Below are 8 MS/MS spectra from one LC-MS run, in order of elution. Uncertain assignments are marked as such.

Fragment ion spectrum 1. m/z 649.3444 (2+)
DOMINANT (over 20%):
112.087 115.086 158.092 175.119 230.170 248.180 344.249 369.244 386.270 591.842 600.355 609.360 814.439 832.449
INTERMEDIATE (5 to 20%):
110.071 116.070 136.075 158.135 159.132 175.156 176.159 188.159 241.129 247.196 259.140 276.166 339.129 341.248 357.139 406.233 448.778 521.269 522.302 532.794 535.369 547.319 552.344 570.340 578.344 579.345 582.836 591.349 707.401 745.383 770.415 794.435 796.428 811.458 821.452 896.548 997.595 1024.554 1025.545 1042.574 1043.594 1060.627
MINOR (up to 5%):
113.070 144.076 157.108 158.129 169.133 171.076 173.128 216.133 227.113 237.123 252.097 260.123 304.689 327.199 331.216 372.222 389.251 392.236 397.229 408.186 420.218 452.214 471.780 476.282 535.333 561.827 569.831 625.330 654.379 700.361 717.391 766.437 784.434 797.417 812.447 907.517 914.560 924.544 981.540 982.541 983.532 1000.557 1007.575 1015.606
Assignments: y1 (175.12) | y2 (276.17) | y3 (389.25) | y4 (476.28) | y5 (547.32) | y7++ (408.19) | b1 (386.27) | y1-H2O (157.11) | y1-NH3 (158.09) | y2-NH3 (259.14) | y3-NH3 (372.22) | y7-H3PO4 (717.39) | y8-H3PO4 (814.44) | b3-H3PO4 (552.34) | b4-H3PO4++ (327.20) | b6-H3PO4 (811.46) | b6-H3PO4++ (406.23) | b7-H3PO4 (924.54) | precursor-H3PO4++ (600.36) | TAS internal (260.12) | imm(R-NH3) (112.09) | whole tag (230.17)
Interpretation: (+229.16)-RPS(+79.97)TASLTR (75%) or (+229.16)-RPST(+79.97)ASLTR (25%)
The site of the modification is ambiguous.
From protein: Uncharacterized protein DKFZp434B061 (Q9UF83)

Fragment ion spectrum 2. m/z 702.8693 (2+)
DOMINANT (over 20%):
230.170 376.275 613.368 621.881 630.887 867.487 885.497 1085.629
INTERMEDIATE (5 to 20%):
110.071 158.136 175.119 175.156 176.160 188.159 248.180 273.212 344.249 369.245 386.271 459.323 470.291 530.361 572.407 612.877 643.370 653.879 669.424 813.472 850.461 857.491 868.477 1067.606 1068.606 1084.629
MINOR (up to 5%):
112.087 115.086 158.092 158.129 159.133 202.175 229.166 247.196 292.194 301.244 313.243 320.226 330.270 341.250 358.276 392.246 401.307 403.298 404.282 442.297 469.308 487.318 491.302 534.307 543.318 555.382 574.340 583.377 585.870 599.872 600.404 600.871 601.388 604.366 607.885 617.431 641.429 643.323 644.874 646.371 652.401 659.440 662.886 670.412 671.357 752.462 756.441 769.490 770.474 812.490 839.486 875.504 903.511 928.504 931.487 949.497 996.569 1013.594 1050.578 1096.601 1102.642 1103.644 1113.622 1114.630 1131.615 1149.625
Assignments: y1 (376.28) | y2 (491.30) | b1 (386.27) | b2 (487.32) | b3 (600.40) | y3-CH4SO (574.34) | b2-H2O (469.31) | b2-NH3 (470.29) | b3-NH3 (583.38) | b4-H3PO4 (669.42) | b6-H3PO4 (931.49) | a1 (358.28) | a2 (459.32) | a3 (572.41) | precursor-H3PO4++ (653.88) | imm(R-NH3) (112.09) | whole tag (230.17)
Interpretation: (+229.16)-RTLS(+79.97)M(+15.99)DK(+229.16) (90%)
Modifications: a TMT 6/10/11-plex tag on the N-terminus, phosphorylation on S4, oxidation on M5 and a TMT 6/10/11-plex tag on K7 | Bond coverage: 5 of 6 | From protein: ATP-dependent 6-phosphofructokinase, liver type (PFKL, P17858)

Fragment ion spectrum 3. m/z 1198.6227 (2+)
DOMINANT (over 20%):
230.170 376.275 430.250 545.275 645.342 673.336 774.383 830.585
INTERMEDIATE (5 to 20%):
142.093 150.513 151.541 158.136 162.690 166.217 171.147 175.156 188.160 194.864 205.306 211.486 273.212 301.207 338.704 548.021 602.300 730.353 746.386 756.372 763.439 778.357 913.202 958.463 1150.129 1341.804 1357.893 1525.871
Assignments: y1 (376.28) | y3 (830.59) | b1 (301.21) | b2 (430.25) | b3 (545.28) | b4 (602.30) | b5 (673.34) | b6 (774.38) | b8 (958.46) | b6-H2O (756.37) | a1 (273.21) | a5 (645.34) | a6 (746.39) | whole tag (230.17)
Interpretation: (+229.16)-AEDGATPSPSNET(+79.97)PK(+229.16)K(+229.16) (75%) or (+229.16)-AEDGATPSPS(+79.97)NETPK(+229.16)K(+229.16) (20%) or (+229.16)-AEDGATPS(+79.97)PSNETPK(+229.16)K(+229.16) (5%)
The site of the modification is ambiguous.
From protein: Myristoylated alanine-rich C-kinase substrate (MARCKS, P29966)

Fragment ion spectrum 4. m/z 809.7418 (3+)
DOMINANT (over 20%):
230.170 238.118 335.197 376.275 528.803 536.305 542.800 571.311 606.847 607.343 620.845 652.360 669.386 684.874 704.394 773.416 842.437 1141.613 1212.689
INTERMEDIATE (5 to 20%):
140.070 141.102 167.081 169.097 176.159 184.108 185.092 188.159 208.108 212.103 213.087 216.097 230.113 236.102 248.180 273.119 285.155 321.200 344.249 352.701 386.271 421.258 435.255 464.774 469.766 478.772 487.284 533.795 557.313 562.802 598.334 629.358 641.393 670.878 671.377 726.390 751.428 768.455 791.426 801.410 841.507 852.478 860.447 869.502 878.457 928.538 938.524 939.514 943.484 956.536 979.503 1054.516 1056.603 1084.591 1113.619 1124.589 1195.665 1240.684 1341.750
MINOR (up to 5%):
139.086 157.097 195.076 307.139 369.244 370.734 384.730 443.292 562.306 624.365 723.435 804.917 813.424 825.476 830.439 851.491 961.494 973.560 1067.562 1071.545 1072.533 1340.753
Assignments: y1 (376.28) | y2 (536.31) | y3 (607.34) | y4 (704.39) | y4++ (352.70) | y5 (791.43) | y6 (878.46) | b1 (386.27) | b2 (443.29) | b4 (669.39) | b4++ (335.20) | b5 (768.46) | b5++ (384.73) | b6 (869.50) | b6++ (435.26) | b7 (956.54) | b7++ (478.77) | b8 (1084.59) | b8++ (542.80) | b9 (1141.61) | b9++ (571.31) | b10 (1240.68) | b10++ (620.85) | b11++ (684.87) | y5-H2O (773.42) | y6-H2O (860.45) | y7-H3PO4 (961.49) | b4-NH3 (652.36) | b5-NH3 (751.43) | b6-H2O (851.49) | b6-NH3 (852.48) | b7-H2O (938.52) | b7-NH3 (939.51) | b7-H2O++ (469.77) | b8-NH3 (1067.56) | b8-H2O++ (533.80) | b9-NH3 (1124.59) | b9-H2O++ (562.31) | b9-NH3++ (562.80) | b12-H3PO4++ (726.39) | b14-H3PO4++ (813.42) | a4 (641.39) | a6 (841.51) | a7 (928.54) | a8 (1056.60) | a9 (1113.62) | a10 (1212.69) | PA-CO internal (141.10) | GV internal (157.10) | SP-H2O internal (167.08) | PA internal (169.10) | SP internal (185.09) | SQ internal (216.10) | SQG internal (273.12) | QGV internal (285.16) | whole tag (230.17)
Interpretation: (+229.16)-RGPEVTSQGVQT(+79.97)SSPAC(+57.02)K(+229.16) (85%) or (+229.16)-RGPEVTSQGVQTSS(+79.97)PAC(+57.02)K(+229.16) (5%) or (+229.16)-RGPEVTSQGVQTS(+79.97)SPAC(+57.02)K(+229.16) (5%)
The site of the modification is ambiguous.
Modifications: a TMT 6/10/11-plex tag on the N-terminus, phosphorylation on T12, carbamidomethylation on C17 and a TMT 6/10/11-plex tag on K18 | Bond coverage: 16 of 17 | From protein: Ataxin-2 (ATXN2, Q99700)

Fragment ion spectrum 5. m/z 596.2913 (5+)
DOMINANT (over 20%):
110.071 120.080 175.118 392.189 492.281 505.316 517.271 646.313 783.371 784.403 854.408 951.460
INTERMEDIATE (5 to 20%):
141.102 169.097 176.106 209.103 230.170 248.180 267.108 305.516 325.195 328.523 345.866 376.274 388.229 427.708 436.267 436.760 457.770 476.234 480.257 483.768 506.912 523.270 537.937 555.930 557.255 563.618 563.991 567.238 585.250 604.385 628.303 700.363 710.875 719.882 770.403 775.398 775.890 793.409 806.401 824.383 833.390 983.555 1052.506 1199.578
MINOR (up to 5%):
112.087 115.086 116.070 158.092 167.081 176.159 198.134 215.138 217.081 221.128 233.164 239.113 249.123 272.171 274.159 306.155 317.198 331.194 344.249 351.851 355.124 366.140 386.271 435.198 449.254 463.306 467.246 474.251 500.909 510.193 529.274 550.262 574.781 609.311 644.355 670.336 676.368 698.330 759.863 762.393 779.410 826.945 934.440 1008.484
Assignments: y1 (175.12) | y3 (388.23) | y4 (517.27) | y5 (646.31) | y6 (783.37) | y6++ (392.19) | y7 (854.41) | y7++ (427.71) | y8 (951.46) | y8++ (476.23) | y9 (1052.51) | y10 (1199.58) | b1 (386.27) | b4++ (331.19) | b6++ (457.77) | b6+++ (305.52) | b13++ (833.39) | b13+++ (555.93) | y1-NH3 (158.09) | y5-H2O (628.30) | y8-NH3 (934.44) | b4-NH3 (644.36) | b6-NH3++ (449.25) | b7-H3PO4 (983.56) | b7-H3PO4++ (492.28) | b11-H3PO4++ (676.37) | b12-H3PO4++ (719.88) | b12-H2O++ (759.86) | b13-H3PO4++ (784.40) | b13-H2O++ (824.38) | PA-CO internal (141.10) | PA internal (169.10) | AH internal (209.10) | SE internal (217.08) | FT-CO internal (221.13) | HE-CO internal (239.11) | FT internal (249.12) | HE internal (267.11) | PAH internal (306.16) | PAHE internal (435.20) | HEEN internal (510.19) | PPSSSE internal (585.25) | imm(H) (110.07) | imm(R-NH3) (112.09) | imm(F) (120.08) | whole tag (230.17)
Interpretation: (+229.16)-RTSSPRS(+79.97)PPSSSEIFTPAHEENVR (95%)
Modifications: a TMT 6/10/11-plex tag on the N-terminus and phosphorylation on S7 | Bond coverage: 13 of 23 | From protein: Mapk-regulated corepressor-interacting protein 1 (MCRIP1, C9JLW8)

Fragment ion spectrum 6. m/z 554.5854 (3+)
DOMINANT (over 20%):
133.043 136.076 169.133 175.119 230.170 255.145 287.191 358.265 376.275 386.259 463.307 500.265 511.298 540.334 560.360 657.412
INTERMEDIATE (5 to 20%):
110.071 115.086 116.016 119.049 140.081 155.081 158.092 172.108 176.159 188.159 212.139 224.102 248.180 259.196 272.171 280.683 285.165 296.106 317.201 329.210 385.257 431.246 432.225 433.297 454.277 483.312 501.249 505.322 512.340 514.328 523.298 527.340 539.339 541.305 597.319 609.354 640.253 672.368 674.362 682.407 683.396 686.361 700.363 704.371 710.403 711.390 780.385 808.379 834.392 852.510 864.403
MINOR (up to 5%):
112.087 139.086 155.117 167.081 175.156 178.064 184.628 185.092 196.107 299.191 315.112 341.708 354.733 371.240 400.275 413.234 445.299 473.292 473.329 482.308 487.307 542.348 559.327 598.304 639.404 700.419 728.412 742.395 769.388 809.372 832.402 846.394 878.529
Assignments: y1 (175.12) | y2 (272.17) | y3 (385.26) | b1 (287.19) | b2 (386.26) | b3 (483.31) | b4 (540.33) | b5 (700.36) | y1-NH3 (158.09) | y2-NH3 (255.15) | y4-H3PO4 (454.28) | y5-H3PO4 (541.31) | y6-H3PO4 (704.37) | y7-H3PO4 (864.40) | a1 (259.20) | a2 (358.27) | a4 (512.34) | a5 (672.37) | PGC(+57.02) internal (315.11) | imm(R-NH3) (112.09) | imm(C(cam)) (133.04) | imm(Y) (136.08) | whole tag (230.17)
Interpretation: (+229.16)-GVPGC(+57.02)C(+57.02)YSS(+79.97)LPR (80%) or (+229.16)-GVPGC(+57.02)C(+57.02)YS(+79.97)SLPR (20%)
The site of the modification is ambiguous.
From protein: Insulin receptor substrate 2 (IRS2, Q9Y4H2)

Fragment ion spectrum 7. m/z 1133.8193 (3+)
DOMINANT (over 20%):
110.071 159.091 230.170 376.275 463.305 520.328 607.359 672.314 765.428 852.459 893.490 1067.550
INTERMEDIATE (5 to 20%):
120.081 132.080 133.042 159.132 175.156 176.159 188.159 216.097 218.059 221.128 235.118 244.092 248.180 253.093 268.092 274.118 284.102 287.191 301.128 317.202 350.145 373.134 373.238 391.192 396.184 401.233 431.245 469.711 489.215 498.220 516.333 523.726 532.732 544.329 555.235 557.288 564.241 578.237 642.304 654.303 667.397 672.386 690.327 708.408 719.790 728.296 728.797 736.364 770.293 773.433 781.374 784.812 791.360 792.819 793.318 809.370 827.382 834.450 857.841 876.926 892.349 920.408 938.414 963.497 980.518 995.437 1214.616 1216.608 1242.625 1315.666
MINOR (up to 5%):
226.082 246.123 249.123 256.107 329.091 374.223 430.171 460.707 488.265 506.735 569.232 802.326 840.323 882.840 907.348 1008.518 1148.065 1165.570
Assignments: y1 (376.28) | y2 (463.31) | y3 (520.33) | y4 (607.36) | y5 (708.41) | y6 (765.43) | y7 (852.46) | y8 (980.52) | y9 (1067.55) | y10 (1214.62) | y11 (1315.67) | b1 (287.19) | b2 (401.23) | b3 (488.27) | b5 (770.29) | b6 (907.35) | y7-H2O (834.45) | y8-NH3 (963.50) | b4-H3PO4 (557.29) | b5-H3PO4 (672.31) | b6-H3PO4 (809.37) | b7-H3PO4 (938.41) | b7-H3PO4++ (469.71) | b8-H3PO4 (995.44) | b8-H3PO4++ (498.22) | b9-H3PO4++ (578.24) | b11-H3PO4++ (728.30) | b12-H3PO4++ (792.82) | a2 (373.24) | SQ internal (216.10) | GC(+57.02) internal (218.06) | TF-CO internal (221.13) | NE-H2O internal (226.08) | NE internal (244.09) | SW-CO internal (246.12) | TF internal (249.12) | DH internal (253.09) | SW-H2O internal (256.11) | SW internal (274.12) | WN internal (301.13) | NEE internal (373.13) | WNE internal (430.17) | imm(H) (110.07) | imm(F) (120.08) | imm(C(cam)) (133.04) | imm(W) (159.09) | whole tag (230.17) | b11-H3PO4++ iso1 (728.80) | b12-H3PO4++ iso1 (793.32)
Interpretation: (+229.16)-GNSS(+79.97)DHEGC(+57.02)WNEESWTFSQSGTSGSK(+229.16) (85%)
Modifications: a TMT 6/10/11-plex tag on the N-terminus, phosphorylation on S4, carbamidomethylation on C9 and a TMT 6/10/11-plex tag on K26 | Bond coverage: 16 of 25 | From protein: HMG box transcription factor BBX (BBX, Q8WY36)

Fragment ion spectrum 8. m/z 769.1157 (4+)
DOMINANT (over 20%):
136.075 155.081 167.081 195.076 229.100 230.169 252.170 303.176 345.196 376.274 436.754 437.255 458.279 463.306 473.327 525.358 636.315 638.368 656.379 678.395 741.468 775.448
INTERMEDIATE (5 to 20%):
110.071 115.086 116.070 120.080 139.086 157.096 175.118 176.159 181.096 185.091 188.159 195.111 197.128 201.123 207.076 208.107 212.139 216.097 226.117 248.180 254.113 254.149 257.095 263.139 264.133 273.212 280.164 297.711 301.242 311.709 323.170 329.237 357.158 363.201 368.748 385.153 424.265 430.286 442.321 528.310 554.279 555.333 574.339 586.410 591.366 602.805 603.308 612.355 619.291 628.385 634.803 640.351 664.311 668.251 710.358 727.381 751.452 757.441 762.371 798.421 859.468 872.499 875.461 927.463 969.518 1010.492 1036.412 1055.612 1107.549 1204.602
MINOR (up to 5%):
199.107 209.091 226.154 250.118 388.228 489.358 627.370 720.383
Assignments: y1 (175.12) | y5 (640.35) | y6 (727.38) | y7 (798.42) | y8 (927.46) | y11++ (634.80) | b1 (345.20) | b2 (458.28) | b3 (555.33) | b4 (656.38) | y6-NH3 (710.36) | y9-CH4SO (1010.49) | y10-CH4SO (1107.55) | y11-CH4SO (1204.60) | y11-CH4SO++ (602.81) | b4-H2O (638.37) | b5-H2O (751.45) | a2 (430.29) | a4 (628.39) | imm(H) (110.07) | whole tag (230.17) | y11-CH4SO++ iso1 (603.31)
Interpretation: (+229.16)-DLPTIPGVTS(+79.97)PSSDEPPM(+15.99)EASQSHLR (55%) or (+229.16)-DLPTIPGVT(+79.97)SPSSDEPPM(+15.99)EASQSHLR (15%) or (+229.16)-DLPTIPGVTSPSS(+79.97)DEPPM(+15.99)EASQSHLR (10%) or (+229.16)-DLPTIPGVTSPS(+79.97)SDEPPM(+15.99)EASQSHLR (10%)
The site of the modification is ambiguous.
From protein: Eukaryotic translation initiation factor 4E-binding protein 1 (EIF4EBP1, Q13541)

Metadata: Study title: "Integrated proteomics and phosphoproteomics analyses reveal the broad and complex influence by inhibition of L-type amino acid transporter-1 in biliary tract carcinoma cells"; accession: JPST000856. Sample: Homo sapiens. Recorded for this sample: strain: KKU-100; material: biliary tract cancer cells; extract: IMAC phosphopeptide enrichment. Digestion enzyme: trypsin. MS instrument: Q Exactive.